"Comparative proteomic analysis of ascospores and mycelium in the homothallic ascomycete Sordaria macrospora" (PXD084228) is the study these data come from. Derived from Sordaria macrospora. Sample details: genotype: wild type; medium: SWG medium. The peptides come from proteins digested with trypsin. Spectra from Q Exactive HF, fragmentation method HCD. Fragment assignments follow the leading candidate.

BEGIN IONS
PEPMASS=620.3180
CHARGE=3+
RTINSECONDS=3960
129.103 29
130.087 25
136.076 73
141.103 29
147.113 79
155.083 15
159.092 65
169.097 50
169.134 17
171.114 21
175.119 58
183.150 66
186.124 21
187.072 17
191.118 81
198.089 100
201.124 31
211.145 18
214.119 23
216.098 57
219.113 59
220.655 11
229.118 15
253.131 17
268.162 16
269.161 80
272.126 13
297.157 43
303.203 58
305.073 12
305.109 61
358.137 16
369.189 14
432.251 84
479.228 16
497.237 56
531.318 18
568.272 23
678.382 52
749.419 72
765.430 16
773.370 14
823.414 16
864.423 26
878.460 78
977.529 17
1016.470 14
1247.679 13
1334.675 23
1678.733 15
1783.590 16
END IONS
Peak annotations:
| m/z | ion |
|---|---|
| 198.089 | b3-H2O |
| 432.251 | y4 |
| 147.113 | y1 |
| 878.460 | y8 |
| 749.419 | y7 |
| 303.203 | y3 |
| 216.098 | b3 |
| 497.237 | int(PLGGGD) |
| 678.382 | y6 |
| 297.157 | b4-H2O |
| 129.103 | y1-H2O |
| 864.423 | b11-H2O |
| 130.087 | y1-NH3 |
| 1334.675 | y14 |
| 531.318 | y5 |
| 977.529 | y9 |
First choice: GGTVPLGGGDAVEAFVEGVK (strong, 90%)
Monoisotopic mass: 1857.9472 Da
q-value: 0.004
Protein's organism: Sordaria macrospora
Measured neutral mass: 1857.932 Da
Order not fixed by the main ion series: G1-T3, V4-L6, G7-A11, G18-V19